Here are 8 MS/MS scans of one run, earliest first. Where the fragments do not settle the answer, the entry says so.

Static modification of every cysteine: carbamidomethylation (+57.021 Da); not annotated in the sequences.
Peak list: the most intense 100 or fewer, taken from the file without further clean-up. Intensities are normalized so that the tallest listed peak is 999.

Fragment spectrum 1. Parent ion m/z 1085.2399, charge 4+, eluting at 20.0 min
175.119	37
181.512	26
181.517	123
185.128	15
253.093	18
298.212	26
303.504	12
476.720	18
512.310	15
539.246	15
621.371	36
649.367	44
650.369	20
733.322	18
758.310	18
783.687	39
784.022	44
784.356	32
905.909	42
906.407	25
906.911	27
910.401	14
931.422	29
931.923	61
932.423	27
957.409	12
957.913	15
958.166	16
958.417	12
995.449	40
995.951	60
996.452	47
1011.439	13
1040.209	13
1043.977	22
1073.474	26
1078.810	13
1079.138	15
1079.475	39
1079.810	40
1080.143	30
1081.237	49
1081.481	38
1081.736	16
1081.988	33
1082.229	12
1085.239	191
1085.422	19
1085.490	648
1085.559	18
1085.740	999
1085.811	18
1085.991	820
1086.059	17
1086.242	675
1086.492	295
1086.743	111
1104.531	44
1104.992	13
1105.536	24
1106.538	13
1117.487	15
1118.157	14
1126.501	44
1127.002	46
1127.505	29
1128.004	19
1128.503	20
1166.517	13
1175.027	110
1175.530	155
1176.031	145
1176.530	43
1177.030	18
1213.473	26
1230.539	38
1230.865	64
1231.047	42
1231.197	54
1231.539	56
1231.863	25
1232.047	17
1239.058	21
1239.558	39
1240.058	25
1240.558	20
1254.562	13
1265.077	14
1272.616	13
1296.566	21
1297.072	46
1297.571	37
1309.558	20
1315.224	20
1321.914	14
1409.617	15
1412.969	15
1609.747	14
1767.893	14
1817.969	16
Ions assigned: 175.12 is y1, 476.72 is y7^2, 1081.48 is y8, 733.32 is y12^2, 905.91 is y15^2, 1126.50 is y19^2, 1175.03 is y20^2, 783.69 is y20^3, 1239.06 is y21^2, 1296.57 is y22^2, 910.40 is y23^3, 1078.81 is y28^3, 1230.54 is y32^3, 185.13 is b2, 298.21 is b3, 512.31 is b5, 649.37 is b6, 1104.53 is b10, 1272.62 is b12, 1609.75 is b15, 931.42 is b17^2, 995.45 is b18^2, 1043.98 is b19^2, 1117.49 is y19-H2O^2, 1166.52 is y20-NH3^2, 621.37 is a6, 1085.24 is prec^4, 253.09 is int DH, 539.25 is int PPSEQ, 650.37 is b6 13C, 784.02 is y20^3 13C, 784.36 is y20^3 13C2, 906.41 is y15^2 13C, 906.91 is y15^2 13C2, 931.92 is b17^2 13C, 932.42 is b17^2 13C2, 995.95 is b18^2 13C, 996.45 is b18^2 13C2, 1079.14 is y28^3 13C, 1079.48 is y28^3 13C2, 1079.81 is y28^3 13C3, 1085.49 is prec^4 13C, 1085.74 is prec^4 13C2, 1085.99 is prec^4 13C3, 1105.54 is b10 13C, 1106.54 is b10 13C2, 1127.00 is y19^2 13C, 1127.51 is y19^2 13C2, 1128.00 is y19^2 13C3, 1175.53 is y20^2 13C, 1176.03 is y20^2 13C2, 1176.53 is y20^2 13C3, 1230.87 is y32^3 13C, 1231.20 is y32^3 13C2, 1231.54 is y32^3 13C3, 1239.56 is y21^2 13C, 1240.06 is y21^2 13C2, 1240.56 is y21^2 13C3, 1297.07 is y22^2 13C, 1297.57 is y22^2 13C2
Peptide matches:
1) LALVDHPDQDPASYSHDQPPSEQPFTGTPEEMRTEMER, probability 90%
Bond coverage: 16 of 37
Measured neutral mass: 4336.930 Da

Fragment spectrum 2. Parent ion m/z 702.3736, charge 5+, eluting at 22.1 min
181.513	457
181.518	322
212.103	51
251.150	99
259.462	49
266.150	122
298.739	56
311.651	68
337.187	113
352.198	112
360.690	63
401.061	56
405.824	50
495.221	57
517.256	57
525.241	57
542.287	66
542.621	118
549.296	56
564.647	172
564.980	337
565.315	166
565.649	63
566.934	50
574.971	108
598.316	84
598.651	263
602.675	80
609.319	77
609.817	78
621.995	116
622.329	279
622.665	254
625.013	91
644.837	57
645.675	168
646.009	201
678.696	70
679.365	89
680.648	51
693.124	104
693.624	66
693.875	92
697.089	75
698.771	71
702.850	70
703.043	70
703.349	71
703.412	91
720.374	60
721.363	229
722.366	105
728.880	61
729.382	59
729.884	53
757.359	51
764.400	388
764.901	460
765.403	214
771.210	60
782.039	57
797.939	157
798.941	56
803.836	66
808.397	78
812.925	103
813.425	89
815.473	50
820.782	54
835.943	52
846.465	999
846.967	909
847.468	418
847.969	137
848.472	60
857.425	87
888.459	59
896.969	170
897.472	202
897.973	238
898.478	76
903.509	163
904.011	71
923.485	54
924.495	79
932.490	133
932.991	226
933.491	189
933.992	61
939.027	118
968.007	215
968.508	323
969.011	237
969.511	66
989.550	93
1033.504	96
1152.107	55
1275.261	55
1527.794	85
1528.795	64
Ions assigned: 857.43 is y7, 797.94 is y15^2, 846.47 is y16^2, 564.65 is y16^3, 525.24 is b5, 311.65 is b6^2, 721.36 is b7, 1033.50 is b11, 517.26 is b11^2, 609.32 is b13^2, 644.84 is b14^2, 542.29 is y4-H2O, 808.40 is b18-NH3^2, 698.77 is prec-H2O^5, 266.15 is int PPA, 564.98 is y16^3 13C, 565.32 is y16^3 13C2, 565.65 is y16^3 13C3, 609.82 is b13^2 13C, 722.37 is b7 13C, 846.97 is y16^2 13C, 847.47 is y16^2 13C2, 847.97 is y16^2 13C3
Peptide matches:
1) TNHATPVPASGLAADGATALPPALVASAKPAETHFR, probability 90%
Bond coverage: 9 of 35
Measured neutral mass: 3506.832 Da

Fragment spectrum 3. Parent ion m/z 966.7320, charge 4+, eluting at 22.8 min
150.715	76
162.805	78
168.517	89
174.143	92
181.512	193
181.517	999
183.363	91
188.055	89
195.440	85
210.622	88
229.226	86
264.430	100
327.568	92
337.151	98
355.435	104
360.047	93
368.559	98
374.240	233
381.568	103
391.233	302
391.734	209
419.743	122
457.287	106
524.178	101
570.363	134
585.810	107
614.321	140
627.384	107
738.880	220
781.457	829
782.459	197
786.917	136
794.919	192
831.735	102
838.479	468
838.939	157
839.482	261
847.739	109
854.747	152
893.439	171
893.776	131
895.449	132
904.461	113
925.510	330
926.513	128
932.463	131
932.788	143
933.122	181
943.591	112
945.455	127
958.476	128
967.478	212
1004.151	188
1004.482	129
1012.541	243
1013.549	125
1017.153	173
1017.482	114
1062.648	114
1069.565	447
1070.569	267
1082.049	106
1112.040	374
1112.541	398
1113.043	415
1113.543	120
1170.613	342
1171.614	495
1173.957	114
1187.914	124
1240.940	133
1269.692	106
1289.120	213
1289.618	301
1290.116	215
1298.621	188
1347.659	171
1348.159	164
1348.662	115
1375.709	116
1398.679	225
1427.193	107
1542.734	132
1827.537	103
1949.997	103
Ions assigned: 374.24 is y3, 570.36 is y5, 627.38 is y6, 781.46 is y8, 391.23 is y8^2, 838.48 is y9, 419.74 is y9^2, 925.51 is y10, 1012.54 is y11, 1069.57 is y12, 1170.61 is y13, 585.81 is y13^2, 1269.69 is y14, 614.32 is b11^2, 794.92 is b14^2, 932.46 is b17^2, 1112.04 is b21^2, 1347.66 is b26^2, 895.45 is b16-NH3^2, 1289.12 is b25-H2O^2, 391.73 is y8^2 13C, 782.46 is y8 13C, 839.48 is y9 13C, 926.51 is y10 13C, 1013.55 is y11 13C, 1070.57 is y12 13C, 1112.54 is b21^2 13C, 1113.04 is b21^2 13C2, 1113.54 is b21^2 13C3, 1171.61 is y13 13C, 1289.62 is b25-H2O^2 13C, 1290.12 is b25-H2O^2 13C2, 1348.16 is b26^2 13C, 1348.66 is b26^2 13C2
Peptide matches:
1) LKDRTLENEGAFTLSMGSSNAPTSSVTGSSGPGGPVNLK, probability 90%
Bond coverage: 14 of 38
Measured neutral mass: 3862.899 Da

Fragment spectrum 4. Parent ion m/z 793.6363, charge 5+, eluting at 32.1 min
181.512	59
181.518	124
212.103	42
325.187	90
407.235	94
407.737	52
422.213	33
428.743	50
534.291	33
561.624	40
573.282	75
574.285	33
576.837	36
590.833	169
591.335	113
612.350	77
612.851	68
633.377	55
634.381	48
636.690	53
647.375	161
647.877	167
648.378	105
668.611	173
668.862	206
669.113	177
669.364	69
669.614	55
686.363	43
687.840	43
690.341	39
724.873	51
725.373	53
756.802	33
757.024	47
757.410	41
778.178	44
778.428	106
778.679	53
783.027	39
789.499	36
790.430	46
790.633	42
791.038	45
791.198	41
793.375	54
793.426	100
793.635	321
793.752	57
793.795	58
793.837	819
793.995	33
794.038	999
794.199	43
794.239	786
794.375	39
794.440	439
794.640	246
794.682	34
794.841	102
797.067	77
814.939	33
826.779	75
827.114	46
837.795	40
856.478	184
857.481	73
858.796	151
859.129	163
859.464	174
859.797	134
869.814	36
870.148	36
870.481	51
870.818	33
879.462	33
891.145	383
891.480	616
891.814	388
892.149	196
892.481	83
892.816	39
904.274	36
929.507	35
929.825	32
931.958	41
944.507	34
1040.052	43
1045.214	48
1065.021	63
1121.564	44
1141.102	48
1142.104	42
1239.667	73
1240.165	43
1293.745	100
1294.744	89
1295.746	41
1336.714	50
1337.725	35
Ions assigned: 325.19 is y5^2, 612.35 is y10^2, 1040.05 is y18^2, 1141.10 is y20^2, 858.80 is y23^3, 891.15 is y24^3, 422.21 is b4, 757.41 is b7, 856.48 is b8, 428.74 is b8^2, 534.29 is b10^2, 590.83 is b11^2, 1293.75 is b12, 647.38 is b12^2, 793.64 is prec^5, 591.34 is b11^2 13C, 612.85 is y10^2 13C, 647.88 is b12^2 13C, 648.38 is b12^2 13C2, 793.84 is prec^5 13C, 794.04 is prec^5 13C2, 794.24 is prec^5 13C3, 857.48 is b8 13C, 859.13 is y23^3 13C, 859.46 is y23^3 13C2, 859.80 is y23^3 13C3, 891.48 is y24^3 13C, 891.81 is y24^3 13C2, 892.15 is y24^3 13C3, 1294.74 is b12 13C, 1295.75 is b12 13C2
Peptide matches:
1) NAHVVVHVPNLLPPPVTTGDVTTRPEPHLLNTM[Oxidation]LLR, probability 90%
Bond coverage: 11 of 35
Measured neutral mass: 3963.145 Da

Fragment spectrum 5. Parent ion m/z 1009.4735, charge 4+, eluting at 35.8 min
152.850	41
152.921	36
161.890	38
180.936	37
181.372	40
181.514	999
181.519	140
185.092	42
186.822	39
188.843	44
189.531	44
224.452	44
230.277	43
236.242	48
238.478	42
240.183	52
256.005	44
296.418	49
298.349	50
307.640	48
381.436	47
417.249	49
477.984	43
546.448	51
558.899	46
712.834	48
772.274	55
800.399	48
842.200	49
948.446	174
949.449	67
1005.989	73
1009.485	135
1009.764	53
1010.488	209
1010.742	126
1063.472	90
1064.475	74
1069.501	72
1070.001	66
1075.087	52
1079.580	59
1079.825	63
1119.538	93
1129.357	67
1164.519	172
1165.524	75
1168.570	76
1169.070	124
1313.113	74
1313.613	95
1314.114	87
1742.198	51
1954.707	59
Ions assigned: 948.45 is y9, 1063.47 is y10, 1164.52 is y11, 1069.50 is b20^2, 1168.57 is b22^2, 1313.11 is b25^2, 949.45 is y9 13C, 1064.48 is y10 13C, 1070.00 is b20^2 13C, 1165.52 is y11 13C, 1169.07 is b22^2 13C, 1313.61 is b25^2 13C, 1314.11 is b25^2 13C2
Peptide matches:
1) ALKEASEGEMKGVLAYTDEDVVSSDFVTDPASCTVDAK, probability 60%
Measured neutral mass: 4033.865 Da

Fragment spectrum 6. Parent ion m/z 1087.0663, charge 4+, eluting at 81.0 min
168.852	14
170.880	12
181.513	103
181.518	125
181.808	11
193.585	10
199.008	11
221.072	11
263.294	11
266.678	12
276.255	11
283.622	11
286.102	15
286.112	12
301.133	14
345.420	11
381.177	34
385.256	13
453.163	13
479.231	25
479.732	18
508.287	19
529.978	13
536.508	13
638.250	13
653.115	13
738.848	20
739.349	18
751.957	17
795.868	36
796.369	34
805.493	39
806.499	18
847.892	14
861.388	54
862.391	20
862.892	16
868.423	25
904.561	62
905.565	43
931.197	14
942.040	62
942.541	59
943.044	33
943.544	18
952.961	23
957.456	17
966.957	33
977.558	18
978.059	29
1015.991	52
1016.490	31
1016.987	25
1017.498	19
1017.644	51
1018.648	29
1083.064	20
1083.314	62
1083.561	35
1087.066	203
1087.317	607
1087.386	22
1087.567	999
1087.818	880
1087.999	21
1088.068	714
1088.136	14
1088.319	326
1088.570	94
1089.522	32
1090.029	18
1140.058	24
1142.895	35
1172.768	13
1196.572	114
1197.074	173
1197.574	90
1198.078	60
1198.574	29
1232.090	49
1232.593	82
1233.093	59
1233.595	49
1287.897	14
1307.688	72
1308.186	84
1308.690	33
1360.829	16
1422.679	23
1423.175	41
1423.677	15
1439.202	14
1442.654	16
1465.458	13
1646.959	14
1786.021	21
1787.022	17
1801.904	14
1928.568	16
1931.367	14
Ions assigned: 508.29 is y4, 805.49 is y7, 904.56 is y8, 1017.64 is y9, 1360.83 is y12, 751.96 is y14^2, 1786.02 is y17, 942.04 is y18^2, 977.56 is y19^2, 957.46 is b8, 479.23 is b8^2, 738.85 is b12^2, 795.87 is b13^2, 861.39 is b14^2, 1015.99 is b17^2, 1089.52 is b18^2, 1196.57 is b20^2, 1232.09 is b21^2, 1087.07 is prec^4, 381.18 is int DAPP, 479.73 is b8^2 13C, 739.35 is b12^2 13C, 796.37 is b13^2 13C, 806.50 is y7 13C, 905.57 is y8 13C, 942.54 is y18^2 13C, 943.04 is y18^2 13C2, 943.54 is y18^2 13C3, 978.06 is y19^2 13C, 1016.49 is b17^2 13C, 1016.99 is b17^2 13C2, 1018.65 is y9 13C, 1087.32 is prec^4 13C, 1087.57 is prec^4 13C2, 1087.82 is prec^4 13C3, 1090.03 is b18^2 13C, 1197.07 is b20^2 13C, 1197.57 is b20^2 13C2, 1198.08 is b20^2 13C3, 1232.59 is b21^2 13C, 1233.09 is b21^2 13C2, 1233.60 is b21^2 13C3, 1787.02 is y17 13C
Peptide matches:
1) [Gln->pyro-Glu]-QYRPSRADNYLENMPIVFVDAPPADAATNKLVALLYGLR, probability 90%
Bond coverage: 15 of 38
Measured neutral mass: 4344.236 Da

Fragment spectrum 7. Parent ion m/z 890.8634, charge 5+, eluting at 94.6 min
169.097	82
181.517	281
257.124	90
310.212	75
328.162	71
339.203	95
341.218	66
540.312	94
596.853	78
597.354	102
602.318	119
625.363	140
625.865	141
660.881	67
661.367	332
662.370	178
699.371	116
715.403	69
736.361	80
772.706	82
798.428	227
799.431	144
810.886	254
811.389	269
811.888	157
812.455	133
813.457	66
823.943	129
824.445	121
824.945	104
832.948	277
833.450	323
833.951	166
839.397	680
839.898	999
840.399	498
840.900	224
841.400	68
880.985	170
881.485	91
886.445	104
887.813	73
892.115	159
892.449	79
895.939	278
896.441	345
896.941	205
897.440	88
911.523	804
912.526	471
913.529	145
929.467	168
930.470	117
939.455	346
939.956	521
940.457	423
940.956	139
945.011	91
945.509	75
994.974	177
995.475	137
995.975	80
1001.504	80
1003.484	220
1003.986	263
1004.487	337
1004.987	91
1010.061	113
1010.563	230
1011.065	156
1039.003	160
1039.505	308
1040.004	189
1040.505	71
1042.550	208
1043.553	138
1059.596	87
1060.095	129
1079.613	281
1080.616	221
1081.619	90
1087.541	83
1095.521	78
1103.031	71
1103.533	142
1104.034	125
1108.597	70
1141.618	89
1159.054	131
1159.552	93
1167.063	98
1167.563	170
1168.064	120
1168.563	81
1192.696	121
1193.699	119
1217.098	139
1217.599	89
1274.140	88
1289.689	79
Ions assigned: 661.37 is y5, 798.43 is y6, 929.47 is y7, 1042.55 is y8, 1141.62 is y9, 810.89 is y13^2, 839.40 is y14^2, 895.94 is y15^2, 939.46 is y16^2, 1003.48 is y17^2, 1039.00 is y18^2, 1103.03 is y19^2, 1167.06 is y20^2, 310.21 is b3, 699.37 is b6, 812.46 is b7, 911.52 is b8, 1079.61 is b10, 1192.70 is b11, 994.97 is y17-NH3^2, 169.10 is int PA, 257.12 is int QQ, 328.16 is int QQA, 339.20 is int PALG, 341.22 is int QLV, 602.32 is int PYELV, 662.37 is y5 13C, 799.43 is y6 13C, 811.39 is y13^2 13C, 811.89 is y13^2 13C2, 813.46 is b7 13C, 839.90 is y14^2 13C, 840.40 is y14^2 13C2, 840.90 is y14^2 13C3, 896.44 is y15^2 13C, 896.94 is y15^2 13C2, 897.44 is y15^2 13C3, 912.53 is b8 13C, 913.53 is b8 13C2, 930.47 is y7 13C, 939.96 is y16^2 13C, 940.46 is y16^2 13C2, 940.96 is y16^2 13C3, 995.48 is y17-NH3^2 13C, 995.98 is y17-NH3^2 13C2, 1003.99 is y17^2 13C, 1004.49 is y17^2 13C2, 1004.99 is y17^2 13C3, 1039.51 is y18^2 13C, 1040.00 is y18^2 13C2, 1040.51 is y18^2 13C3, 1043.55 is y8 13C, 1080.62 is b10 13C, 1081.62 is b10 13C2, 1103.53 is y19^2 13C, 1104.03 is y19^2 13C2, 1167.56 is y20^2 13C, 1168.06 is y20^2 13C2, 1168.56 is y20^2 13C3, 1193.70 is b11 13C
Peptide matches:
1) LPVPYELVPALGAENTLQLVQQAQSLGGCDFVLMHPEFLR, probability 95%
Bond coverage: 19 of 39
Measured neutral mass: 4449.281 Da

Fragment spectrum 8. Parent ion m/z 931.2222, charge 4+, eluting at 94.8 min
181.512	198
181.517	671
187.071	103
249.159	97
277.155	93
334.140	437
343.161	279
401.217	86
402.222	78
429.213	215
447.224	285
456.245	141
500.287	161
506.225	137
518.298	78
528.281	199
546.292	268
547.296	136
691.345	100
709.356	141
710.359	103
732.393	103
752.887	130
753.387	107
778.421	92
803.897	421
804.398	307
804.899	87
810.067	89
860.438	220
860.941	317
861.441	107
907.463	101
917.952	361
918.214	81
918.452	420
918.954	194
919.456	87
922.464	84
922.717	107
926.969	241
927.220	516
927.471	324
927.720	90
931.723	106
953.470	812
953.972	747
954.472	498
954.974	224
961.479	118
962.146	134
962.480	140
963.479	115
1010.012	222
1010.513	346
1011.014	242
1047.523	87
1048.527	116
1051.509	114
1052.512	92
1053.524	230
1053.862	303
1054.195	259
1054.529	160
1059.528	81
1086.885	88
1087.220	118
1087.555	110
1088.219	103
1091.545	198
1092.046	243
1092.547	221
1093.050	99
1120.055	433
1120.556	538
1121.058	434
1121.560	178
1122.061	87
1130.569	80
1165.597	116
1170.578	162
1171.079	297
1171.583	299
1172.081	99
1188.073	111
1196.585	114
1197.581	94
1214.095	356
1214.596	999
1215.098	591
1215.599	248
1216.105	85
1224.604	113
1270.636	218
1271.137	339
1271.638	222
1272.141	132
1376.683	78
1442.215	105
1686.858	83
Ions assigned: 778.42 is y7, 907.46 is y8, 1376.68 is y12, 1059.53 is y28^3, 187.07 is b2, 334.14 is b3, 447.22 is b4, 546.29 is b5, 709.36 is b6, 1051.51 is b9, 803.90 is y14-H2O^2, 860.44 is y15-H2O^2, 917.95 is y16-H2O^2, 953.47 is y17-H2O^2, 1010.01 is y18-H2O^2, 1010.51 is y18-NH3^2, 1091.55 is y19-H2O^2, 1120.06 is y20-H2O^2, 1170.58 is y21-H2O^2, 1171.08 is y21-NH3^2, 1214.10 is y22-H2O^2, 1214.60 is y22-NH3^2, 1270.64 is y23-H2O^2, 1442.22 is y26-NH3^2, 429.21 is b4-H2O, 528.28 is b5-H2O, 691.35 is b6-H2O, 518.30 is a5, 249.16 is int YI-CO, 277.16 is int YI, 343.16 is int IND, 456.25 is int INDL, 506.23 is int YIND, 547.30 is b5 13C, 710.36 is b6 13C, 804.40 is y14-H2O^2 13C, 804.90 is y14-H2O^2 13C2, 860.94 is y15-H2O^2 13C, 861.44 is y15-H2O^2 13C2, 918.45 is y16-H2O^2 13C, 918.95 is y16-H2O^2 13C2, 919.46 is y16-H2O^2 13C3, 953.97 is y17-H2O^2 13C, 954.47 is y17-H2O^2 13C2, 954.97 is y17-H2O^2 13C3, 1011.01 is y18-NH3^2 13C, 1052.51 is b9 13C, 1092.05 is y19-H2O^2 13C, 1092.55 is y19-H2O^2 13C2, 1093.05 is y19-H2O^2 13C3, 1120.56 is y20-H2O^2 13C, 1121.06 is y20-H2O^2 13C2, 1121.56 is y20-H2O^2 13C3, 1171.58 is y21-NH3^2 13C, 1172.08 is y21-NH3^2 13C2, 1215.10 is y22-NH3^2 13C, 1215.60 is y22-NH3^2 13C2, 1216.11 is y22-NH3^2 13C3, 1271.14 is y23-H2O^2 13C, 1271.64 is y23-H2O^2 13C2, 1272.14 is y23-H2O^2 13C3
Peptide matches:
1) EGFLVYINDLLSTGYIADLFTPEDKEAFTNAVR, probability 90%
Bond coverage: 9 of 32
Measured neutral mass: 3720.860 Da

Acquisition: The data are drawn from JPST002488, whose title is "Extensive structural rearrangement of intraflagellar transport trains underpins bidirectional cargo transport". Organism of origin: Chlamydomonas reinhardtii. Recorded for this sample: strain: CC-4422 (dhc1b-3, mt+); genotype: dhc1b-3 temperature-sensitive dynein-2 heavy chain mutant; material: cilia; treatment: 34 °C for 10 hours, in situ DSSO cross-linking; medium: Tris-acetate-phosphate (TAP); extract: DSSO cross-linked peptides, size exclusion chromatography fraction; fraction: SEC B2. Proteolytic enzyme: trypsin. Tandem mass spectra were obtained on Orbitrap Eclipse.